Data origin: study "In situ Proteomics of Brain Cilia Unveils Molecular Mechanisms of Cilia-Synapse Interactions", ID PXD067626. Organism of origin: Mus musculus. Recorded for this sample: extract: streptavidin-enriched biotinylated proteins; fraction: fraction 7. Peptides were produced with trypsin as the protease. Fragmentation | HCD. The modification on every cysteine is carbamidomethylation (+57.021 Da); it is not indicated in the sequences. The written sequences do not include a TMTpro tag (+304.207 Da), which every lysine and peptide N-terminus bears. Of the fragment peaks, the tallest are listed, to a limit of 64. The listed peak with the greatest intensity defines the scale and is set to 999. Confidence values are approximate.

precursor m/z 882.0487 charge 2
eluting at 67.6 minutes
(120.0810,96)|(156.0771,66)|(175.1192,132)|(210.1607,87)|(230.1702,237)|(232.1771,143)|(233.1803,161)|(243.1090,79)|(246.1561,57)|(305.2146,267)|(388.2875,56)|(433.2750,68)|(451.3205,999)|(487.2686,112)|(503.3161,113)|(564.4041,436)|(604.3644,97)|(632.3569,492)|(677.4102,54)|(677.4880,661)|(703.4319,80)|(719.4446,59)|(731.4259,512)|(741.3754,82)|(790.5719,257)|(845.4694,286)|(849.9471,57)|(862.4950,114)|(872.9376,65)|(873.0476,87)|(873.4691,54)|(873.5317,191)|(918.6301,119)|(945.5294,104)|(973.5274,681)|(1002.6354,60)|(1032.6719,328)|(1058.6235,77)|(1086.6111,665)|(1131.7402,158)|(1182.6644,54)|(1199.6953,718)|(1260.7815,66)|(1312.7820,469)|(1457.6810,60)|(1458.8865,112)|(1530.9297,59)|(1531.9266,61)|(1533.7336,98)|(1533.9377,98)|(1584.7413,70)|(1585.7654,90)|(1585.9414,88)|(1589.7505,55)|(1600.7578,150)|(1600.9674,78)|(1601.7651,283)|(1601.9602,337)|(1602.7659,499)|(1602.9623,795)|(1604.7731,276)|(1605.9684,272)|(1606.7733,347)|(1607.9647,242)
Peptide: PTEVNQILIK, probability 0.99
Modifications: only the fixed ones
Molecular formula: C68[13C]14H141N15[15N]4O22
Error: -1.2 ppm
Matched intensity: 58%
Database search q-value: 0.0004
Taxon: Mus musculus
Order not shown by the fragments: P1-T2
Peak assignments: 451.3205 -> y1; 564.4041 -> y2; 677.4880 -> y3; 790.5719 -> y4; 918.6301 -> y5; 1032.6719 -> y6; 1131.7402 -> y7; 1260.7815 -> y8; 503.3161 -> b2; 632.3569 -> b3; 731.4259 -> b4; 845.4694 -> b5; 973.5274 -> b6; 1086.6111 -> b7; 1199.6953 -> b8; 1312.7820 -> b9; 1182.6644 -> b8-17; 604.3644 -> a3; 703.4319 -> a4; 945.5294 -> a6; 1058.6235 -> a7; 873.0476 -> p-18^2; 873.5317 -> p-17^2; 243.1090 -> internal NQ; 305.2146 -> tag ion